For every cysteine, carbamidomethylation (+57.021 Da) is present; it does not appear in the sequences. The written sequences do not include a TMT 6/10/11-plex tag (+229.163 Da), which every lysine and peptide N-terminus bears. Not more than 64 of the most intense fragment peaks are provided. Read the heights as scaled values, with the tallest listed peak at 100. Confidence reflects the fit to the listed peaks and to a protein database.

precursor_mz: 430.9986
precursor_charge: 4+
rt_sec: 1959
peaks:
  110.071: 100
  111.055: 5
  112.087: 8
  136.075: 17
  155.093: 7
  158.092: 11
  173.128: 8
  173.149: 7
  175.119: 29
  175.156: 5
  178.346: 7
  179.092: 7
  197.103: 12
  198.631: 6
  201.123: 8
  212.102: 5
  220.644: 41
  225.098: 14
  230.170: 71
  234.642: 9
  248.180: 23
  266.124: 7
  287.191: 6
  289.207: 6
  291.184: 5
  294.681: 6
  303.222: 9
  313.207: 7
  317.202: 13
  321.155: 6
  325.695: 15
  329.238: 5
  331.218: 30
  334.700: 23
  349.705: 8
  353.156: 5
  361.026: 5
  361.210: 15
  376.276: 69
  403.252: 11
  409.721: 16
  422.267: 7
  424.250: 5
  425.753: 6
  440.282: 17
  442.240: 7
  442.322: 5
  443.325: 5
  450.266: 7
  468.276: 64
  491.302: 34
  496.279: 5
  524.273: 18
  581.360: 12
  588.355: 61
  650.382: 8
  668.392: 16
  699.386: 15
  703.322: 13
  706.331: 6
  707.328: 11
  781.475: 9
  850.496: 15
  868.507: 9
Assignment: THLSLSHQPDK - confident
Mass error: -1.2 ppm; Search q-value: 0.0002; Source protein: Monofunctional C1-tetrahydrofolate synthase, mitochondrial (MTHFD1L, Q6UB35); Position in protein: 910-920; Taxon: Homo sapiens; Measured neutral mass: 1719.965 Da; Order taken from the database: H7-Q8
Marked peaks: 110.071 is immonium H, 173.128 is LS-28 internal, 197.103 is SH-28 internal, 201.123 is LS internal, 225.098 is SH internal, 230.170 is tag ion, 234.642 is b2^2+, 266.124 is HQ internal, 291.184 is b3^2+, 294.681 is y3^2+, 303.222 is a1, 325.695 is b4-18^2+, 331.218 is b1, 334.700 is b4^2+, 349.705 is y4-18^2+, 353.156 is SHQ internal, 376.276 is y1, 425.753 is b6-18^2+, 440.282 is a2, 450.266 is b2-18, 468.276 is b2, 491.302 is y2, 581.360 is b3, 588.355 is y3, 650.382 is b4-18, 668.392 is b4, 699.386 is y4-17, 781.475 is b5, 850.496 is b6-18, 868.507 is b6

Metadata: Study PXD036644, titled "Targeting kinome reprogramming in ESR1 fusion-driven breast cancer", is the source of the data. Organisms in this study: Homo sapiens and Mus musculus. Cryo-pulverized tumors lysed in 8M urea, LysC/trypsin digested, TMT11 labelled, high-pH RP fractionated (96 to 25 fractions); Fe-NTA phosphopeptide enrichment; Easy-nLC 1200 with Orbitrap Fusion Lumos, HCD. Sample details: material: patient-derived xenograft tumor; clinical group: ER-positive breast cancer; fraction: 04. The sample was digested using trypsin. Fragmentation = HCD.